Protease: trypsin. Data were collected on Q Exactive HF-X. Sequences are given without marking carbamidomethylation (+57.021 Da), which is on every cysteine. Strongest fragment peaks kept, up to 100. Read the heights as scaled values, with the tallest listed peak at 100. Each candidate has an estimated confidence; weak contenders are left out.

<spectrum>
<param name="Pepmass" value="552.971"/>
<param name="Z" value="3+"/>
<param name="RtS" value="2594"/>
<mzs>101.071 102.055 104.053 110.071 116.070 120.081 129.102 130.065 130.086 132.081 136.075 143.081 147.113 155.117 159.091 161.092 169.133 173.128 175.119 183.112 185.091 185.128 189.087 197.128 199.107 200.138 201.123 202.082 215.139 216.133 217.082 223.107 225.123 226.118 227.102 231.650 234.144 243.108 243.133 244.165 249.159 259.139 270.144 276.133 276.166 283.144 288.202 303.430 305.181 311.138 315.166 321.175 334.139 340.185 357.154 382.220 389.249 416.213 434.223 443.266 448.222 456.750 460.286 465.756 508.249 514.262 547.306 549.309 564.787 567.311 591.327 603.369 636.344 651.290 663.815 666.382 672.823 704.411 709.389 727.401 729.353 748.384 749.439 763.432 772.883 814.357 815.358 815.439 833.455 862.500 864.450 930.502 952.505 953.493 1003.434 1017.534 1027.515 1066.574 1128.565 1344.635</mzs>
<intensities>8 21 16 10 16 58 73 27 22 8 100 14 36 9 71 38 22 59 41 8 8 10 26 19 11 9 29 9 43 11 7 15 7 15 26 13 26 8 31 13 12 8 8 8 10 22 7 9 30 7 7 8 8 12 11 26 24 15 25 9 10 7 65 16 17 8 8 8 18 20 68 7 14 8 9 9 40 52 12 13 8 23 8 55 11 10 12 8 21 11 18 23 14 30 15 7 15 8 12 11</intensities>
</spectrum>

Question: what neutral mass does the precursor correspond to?
Taking the proton mass 1.00728 off the m/z and then multiplying by 3 gives 1655.891 Da.

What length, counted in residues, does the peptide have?
Peptide length = 15 residues.

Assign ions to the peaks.
175.119: y1 +R, 276.166: y2 +T, 389.249: y3 +L, 460.286: y4 +A, 591.327: y5 +M, 704.411: y6 +L, 833.455: y7 +E, 930.502: y8 +P, 465.756: y8++, 1017.534: y9 +S, 200.138: b2 +KA, 727.401: b7, 953.493: b9 +PE, 1066.574: b10 +L, 259.139: y2-NH3, 443.266: y4-NH3, 815.439: y7-H2O, 456.750: y8-H2O++, 183.112: b2-NH3, 709.389: b7-H2O, 340.185: internal PQ[+0.9840]L, 102.055: imm E, 104.053: imm M

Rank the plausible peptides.
KAPQ[+0.9840]LTSPELMALTR [95%]